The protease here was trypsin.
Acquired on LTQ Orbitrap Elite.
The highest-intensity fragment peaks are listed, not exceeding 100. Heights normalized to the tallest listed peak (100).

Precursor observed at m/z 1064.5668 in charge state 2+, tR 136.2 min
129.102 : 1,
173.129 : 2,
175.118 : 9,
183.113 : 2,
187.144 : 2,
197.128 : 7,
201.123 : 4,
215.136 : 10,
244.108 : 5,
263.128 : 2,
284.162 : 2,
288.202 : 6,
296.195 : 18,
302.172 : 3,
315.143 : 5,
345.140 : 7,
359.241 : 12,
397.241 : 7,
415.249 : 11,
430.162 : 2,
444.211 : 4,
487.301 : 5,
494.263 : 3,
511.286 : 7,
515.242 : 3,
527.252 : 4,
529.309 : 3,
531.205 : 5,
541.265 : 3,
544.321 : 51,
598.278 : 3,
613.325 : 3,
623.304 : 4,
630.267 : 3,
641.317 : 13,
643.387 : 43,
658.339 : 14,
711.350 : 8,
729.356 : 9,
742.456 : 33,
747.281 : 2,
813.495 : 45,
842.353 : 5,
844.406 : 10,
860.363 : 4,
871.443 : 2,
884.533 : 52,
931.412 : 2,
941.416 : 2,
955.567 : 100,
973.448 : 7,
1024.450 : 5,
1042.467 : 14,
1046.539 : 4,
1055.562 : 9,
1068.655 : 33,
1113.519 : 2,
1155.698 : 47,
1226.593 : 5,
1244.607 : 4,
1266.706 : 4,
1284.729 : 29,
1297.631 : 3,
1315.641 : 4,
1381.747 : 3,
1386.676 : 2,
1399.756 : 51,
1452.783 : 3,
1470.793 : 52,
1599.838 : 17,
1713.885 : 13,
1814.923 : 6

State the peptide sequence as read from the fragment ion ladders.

For precursor m/z 1064.5668 and charge 2+: neutral mass 2127.119 Da.

Starting from water plus a proton (19.018), the y series reads from the C-terminus:
y1 175.118: +156.100 = R
y2 288.202: +113.084 = L/I
y3 359.241: +71.039 = A
y4 487.301: +128.060 = Q
y5 544.321: +57.020 = G
y6 643.387: +99.066 = V
y7 742.456: +99.069 = V
y8 813.495: +71.039 = A
y9 884.533: +71.038 = A
y10 955.567: +71.034 = A
y11 1068.655: +113.088 = L/I
y12 1155.698: +87.043 = S
y13 1284.729: +129.031 = E
y14 1399.756: +115.027 = D
y15 1470.793: +71.037 = A
y16 1599.838: +129.045 = E
y17 1713.885: +114.047 = N
y18 1814.923: +101.038 = T
The whole peptide (MH+) lies 313.20 above the last y ion, matching a stretch of undetermined residues

b ions, from the N-terminus, starting at a proton (1.007):
b2 215.136: +214.129 = maybe L/I + T; order not shown
b? 658.339: +443.203 = a stretch of undetermined residues
b? 844.406: +186.067 = maybe W, or A + D, or E + G; order not shown
b? 973.448: +129.042 = E
b? 1244.607: +271.159 = a stretch of undetermined residues
b? 1315.641: +71.034 = A
b? 1386.676: +71.035 = A

b 215.136 plus y 1814.923 differs from the neutral mass plus two protons by 99.07 = V

Result: [214.129 Da]VTNEADESLAAAVVGQALR, incomplete where a mass is shown. Read L as L or I.

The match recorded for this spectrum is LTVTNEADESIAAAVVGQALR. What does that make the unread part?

The gap of 214.129 is LT, calculated 214.132.
The peptide's calculated mass is 2127.117 Da.

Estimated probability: 99%
Marked peaks: 175.118 y1; 288.202 y2; 359.241 y3; 487.301 y4; 544.321 y5; 643.387 y6; 742.456 y7; 813.495 y8; 884.533 y9; 955.567 y10; 1068.655 y11; 1155.698 y12; 1284.729 y13; 1399.756 y14; 1470.793 y15; 1599.838 y16; 1713.885 y17; 1814.923 y18; 215.136 b2; 658.339 b6; 844.406 b8; 973.448 b9; 1244.607 b12; 1315.641 b13; 1386.676 b14; 1266.706 y13-H2O; 1381.747 y14-H2O; 1452.783 y15-H2O; 197.128 b2-H2O; 296.195 b3-H2O; 397.241 b4-H2O; 511.286 b5-H2O; 641.317 b6-NH3; 1042.467 b10-H2O; 1226.593 b12-H2O; 1297.631 b13-H2O; 187.144 a2; 1055.562 precursor-H2O^2; 173.129 internal TV-CO; 183.113 internal TV-H2O; 201.123 internal TV; 284.162 internal TVT-H2O; 302.172 internal TVT; 345.140 internal TNE; 444.211 internal VTNE